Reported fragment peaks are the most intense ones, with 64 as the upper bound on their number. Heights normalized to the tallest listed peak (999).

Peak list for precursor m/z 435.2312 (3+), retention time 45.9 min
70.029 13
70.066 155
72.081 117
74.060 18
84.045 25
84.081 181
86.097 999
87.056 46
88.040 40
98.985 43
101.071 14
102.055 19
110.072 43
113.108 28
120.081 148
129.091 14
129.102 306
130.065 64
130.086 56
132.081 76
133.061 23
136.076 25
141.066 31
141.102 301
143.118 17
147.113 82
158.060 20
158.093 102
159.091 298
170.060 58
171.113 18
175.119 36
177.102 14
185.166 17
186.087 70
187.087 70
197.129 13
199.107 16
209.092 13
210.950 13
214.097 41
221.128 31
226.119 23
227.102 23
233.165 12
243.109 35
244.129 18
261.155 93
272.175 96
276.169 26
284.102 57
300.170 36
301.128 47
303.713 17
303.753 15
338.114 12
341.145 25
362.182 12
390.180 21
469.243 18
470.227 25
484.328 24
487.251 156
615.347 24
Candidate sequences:
1) LWNAGFKPENK - 0.98
Modified residues: none
Elemental formula: C61H90N16O16
Calculated monoisotopic mass: 1302.6721 Da
Error: -0.2 ppm
Matched intensity: 72%
Bonds covered: 5 of 10
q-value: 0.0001
From protein: Phenylalanine--tRNA ligase beta subunit (pheT, A0A3F3H4E8)
Location: 255-265
Species: Fructobacillus tropaeoli
Observed mass: 1302.672 Da
Residues the ladder does not order: L1-W2, N3-F6, P8-E9
Labelled peaks: 86.097 = imm(L/I), 129.102 = y(1)-H2O+, 159.091 = imm(W), 84.081 = imm(K-NH3), 487.251 = y(4)+, 70.066 = imm(P), 120.081 = imm(F), 158.093 = int. NA-CO, 272.175 = a(2)+, 261.155 = y(2)+, 147.113 = y(1)+, 187.087 = y(3)-NH3++, 186.087 = int. NA, 130.086 = y(1)-NH3+, 301.128 = int. WN, 87.056 = imm(N), 300.170 = b(2)+, 243.109 = int. NAG, 276.169 = int. FK, 470.227 = y(4)-NH3+, 84.045 = imm(E-H2O), 341.145 = int. PEN, 615.347 = y(5)+, 227.102 = int. PE, 390.180 = int. NAGF, 102.055 = imm(E), 469.243 = y(4)-H2O+, 244.129 = y(4)++, 74.060 = y(1)++, 199.107 = int. PE-CO, 209.092 = int. PE-H2O

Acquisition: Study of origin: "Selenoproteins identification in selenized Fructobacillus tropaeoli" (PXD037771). Origin (species): Fructobacillus tropaeoli. The study examines how the lactic acid bacterium Fructobacillus tropaeoli CRL 2034 makes selenoproteins. Cells were grown with 0 or 5 ppm selenium, and their cell-free extracts were separated by size-exclusion chromatography with selenium detection by ICP-MS. The main selenium peak was then digested and analysed by shotgun proteomics. Conditions of this sample: strain: CRL 2034; material: cell-free extract; medium: MRSf; time: 24 h growth; extract: size-exclusion chromatography selenium peak fraction, trypsin digest. The peptides come from proteins digested with trypsin. Mass spectrometer Q Exactive HF, fragmentation HCD.